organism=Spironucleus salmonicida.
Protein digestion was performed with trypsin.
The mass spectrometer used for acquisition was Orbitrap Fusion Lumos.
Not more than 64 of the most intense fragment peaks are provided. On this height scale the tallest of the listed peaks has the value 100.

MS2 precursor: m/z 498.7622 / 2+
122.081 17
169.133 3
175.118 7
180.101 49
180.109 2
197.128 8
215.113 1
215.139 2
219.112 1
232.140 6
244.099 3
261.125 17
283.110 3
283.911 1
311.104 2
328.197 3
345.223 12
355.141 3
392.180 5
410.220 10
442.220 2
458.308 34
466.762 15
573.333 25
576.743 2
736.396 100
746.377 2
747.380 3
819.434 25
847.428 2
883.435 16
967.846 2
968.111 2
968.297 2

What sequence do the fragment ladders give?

Precursor: m/z 498.7622; charge: 2+; neutral mass: 995.510 Da.

The y ions, taken from the C-terminus, build up from water plus a proton (19.018):
y1 175.118: +156.100 = R
y2 232.140: +57.022 = G
y3 345.223: +113.083 = L/I
y4 458.308: +113.085 = L/I
y5 573.333: +115.025 = D
y6 736.396: +163.063 = Y
y7 883.435: +147.039 = M(+15.99)
From the last y ion to the intact peptide (MH+): 113.08 = L/I

Record: peptide IM(+15.99)YDILGR, matched; mass 995.511 Da, calculated. Note that the steps do not separate L from I.

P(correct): 99%
Fragment matches: 175.118 (y1), 197.128 (b2-CH4SO), 215.113 (y2-NH3), 232.140 (y2), 261.125 (b2), 283.110 (internal-M(+15.99)Y-CO), 311.104 (internal-M(+15.99)Y), 328.197 (y3-NH3), 345.223 (y3), 392.180 (internal-YDI), 410.220 (y7-CH4SO²⁺), 442.220 (y7²⁺), 458.308 (y4), 466.762 (parent-CH4SO²⁺), 573.333 (y5), 736.396 (y6), 819.434 (y7-CH4SO), 883.435 (y7)